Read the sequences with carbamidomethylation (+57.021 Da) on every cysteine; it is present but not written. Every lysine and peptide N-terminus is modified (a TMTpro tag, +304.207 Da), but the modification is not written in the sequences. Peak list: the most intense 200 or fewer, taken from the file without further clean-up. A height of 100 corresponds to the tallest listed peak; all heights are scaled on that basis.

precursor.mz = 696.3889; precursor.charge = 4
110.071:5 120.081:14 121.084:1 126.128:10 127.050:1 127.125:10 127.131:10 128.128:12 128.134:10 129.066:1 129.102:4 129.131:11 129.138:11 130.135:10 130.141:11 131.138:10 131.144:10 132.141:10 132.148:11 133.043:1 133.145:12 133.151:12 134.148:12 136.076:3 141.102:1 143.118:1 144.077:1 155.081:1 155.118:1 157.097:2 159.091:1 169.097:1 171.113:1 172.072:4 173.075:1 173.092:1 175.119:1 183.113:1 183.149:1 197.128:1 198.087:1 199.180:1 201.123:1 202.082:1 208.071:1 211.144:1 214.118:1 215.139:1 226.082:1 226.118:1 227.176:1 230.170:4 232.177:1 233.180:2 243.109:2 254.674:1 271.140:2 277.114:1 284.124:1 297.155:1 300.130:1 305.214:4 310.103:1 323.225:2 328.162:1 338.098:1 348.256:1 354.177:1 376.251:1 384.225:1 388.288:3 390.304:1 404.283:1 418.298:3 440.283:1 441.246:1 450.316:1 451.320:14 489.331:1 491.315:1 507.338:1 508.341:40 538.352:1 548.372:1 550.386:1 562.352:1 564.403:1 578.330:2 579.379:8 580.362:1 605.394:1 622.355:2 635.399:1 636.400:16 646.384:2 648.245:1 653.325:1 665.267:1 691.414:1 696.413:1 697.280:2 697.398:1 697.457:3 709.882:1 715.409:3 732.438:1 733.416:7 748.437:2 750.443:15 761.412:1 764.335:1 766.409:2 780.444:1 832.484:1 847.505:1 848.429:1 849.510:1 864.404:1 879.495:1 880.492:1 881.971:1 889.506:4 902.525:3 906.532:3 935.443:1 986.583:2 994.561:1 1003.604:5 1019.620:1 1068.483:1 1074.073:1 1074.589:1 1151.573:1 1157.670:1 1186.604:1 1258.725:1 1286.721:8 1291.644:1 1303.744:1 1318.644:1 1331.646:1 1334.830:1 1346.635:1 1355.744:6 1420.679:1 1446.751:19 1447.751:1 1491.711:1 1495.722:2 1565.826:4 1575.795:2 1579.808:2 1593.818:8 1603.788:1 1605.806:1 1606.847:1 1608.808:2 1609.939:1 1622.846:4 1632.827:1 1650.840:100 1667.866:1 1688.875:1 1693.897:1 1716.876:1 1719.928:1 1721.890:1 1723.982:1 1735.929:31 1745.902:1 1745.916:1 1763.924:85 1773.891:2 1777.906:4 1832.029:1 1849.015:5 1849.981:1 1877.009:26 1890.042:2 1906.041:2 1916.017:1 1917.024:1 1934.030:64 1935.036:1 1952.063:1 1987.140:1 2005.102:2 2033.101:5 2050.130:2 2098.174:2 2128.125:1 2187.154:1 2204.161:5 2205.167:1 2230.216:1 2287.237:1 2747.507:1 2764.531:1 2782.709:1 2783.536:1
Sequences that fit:
  LCLGVRPGECFGLLGVNGAGK (prob. 0.99)
PTMs: only the fixed ones
Molecular formula: C110[13C]14H206N30[15N]4O33S2
Mass error: -0.5 ppm
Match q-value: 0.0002
Species: Rattus norvegicus
Observed mass: 2781.526 Da
Order not shown by the fragments: P7-G8
Peaks accounted for: 1650.840 b12; 1763.924 b13; 1934.030 b15; 508.341 y2; 1735.929 a13; 1877.009 b14; 1446.751 b10; 636.400 y4; 750.443 y5; 451.320 y1; 120.081 imm. F; 133.151 reporter ion; 128.128 reporter ion; 133.145 reporter ion; 134.148 reporter ion; 132.148 reporter ion; 129.138 reporter ion; 130.141 reporter ion; 129.131 reporter ion; 127.125 reporter ion; 130.135 reporter ion; 128.134 reporter ion; 131.138 reporter ion; 131.144 reporter ion; 126.128 reporter ion; 127.131 reporter ion; 132.141 reporter ion; 1593.818 b11; 1286.721 b9; 579.379 y3; 733.416 y5-17; 1003.604 b6; 2033.101 b16; 2204.161 b18; 1849.015 a14; 129.102 int(GV-28); 1565.826 a11; 172.072 int(NG); 889.506 y7-17; 1622.846 a12; 305.214 cleaved tag; 418.298 b1; 906.532 y7; 2005.102 a16; 578.330 b2; 748.437 b4; 271.140 int(GVN); 243.109 int(NGA); 1906.041 a15; 157.097 int(GV); 986.583 b6-17; 328.162 int(GVNG); 133.043 imm. C(cam); 1632.827 b12-18; 1745.916 b13-18; 144.077 int(NG-28); 847.505 b5; 129.066 int(GA); 832.484 y6-17; 121.084 imm. F M+1; 171.113 int(LG); 143.118 int(LG-28); 491.315 y2-17; 849.510 y6; 2187.154 b18-17; 691.414 b3; 214.118 int(VN); 199.180 int(LL-28); 562.352 y3-17; 1074.073 b17^2; 254.674 y2^2; 1917.024 b15-18 M+1; 1157.670 b8; 1447.751 b10 M+1; 1258.725 a9; 300.130 int(NGAG); 155.081 int(PG); 284.124 int(PGE); 648.245 int(PGECFG); 1935.036 b15 M+1; 1019.620 y8; 390.304 a1; 384.225 int(LGVN); 2205.167 b18 M+1; 1916.017 b15-18; 227.176 int(LL); 173.075 int(NG) M+1
Likely also present: CSTLLVVGDNSPAVEAVVECNSR/4 at m/z 695.85, with 175.119 y1; 653.325 b3; 665.267 y5; 764.335 y6; 766.409 b4; 879.495 b5

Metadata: Sample source (organism): Rattus norvegicus. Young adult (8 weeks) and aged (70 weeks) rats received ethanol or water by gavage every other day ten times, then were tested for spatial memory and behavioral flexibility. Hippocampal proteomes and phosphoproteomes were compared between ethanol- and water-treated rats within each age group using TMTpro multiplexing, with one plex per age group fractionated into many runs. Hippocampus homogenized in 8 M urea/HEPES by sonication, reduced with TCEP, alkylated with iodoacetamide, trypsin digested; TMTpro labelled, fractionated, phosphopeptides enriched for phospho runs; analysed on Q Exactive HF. Experimental condition: material: hippocampus; time: young adult (8 weeks old at start); tmt mix: ethanol gavage and water gavage rats; fraction: 21. Protease: trypsin. Acquisition instrument: Q Exactive HF.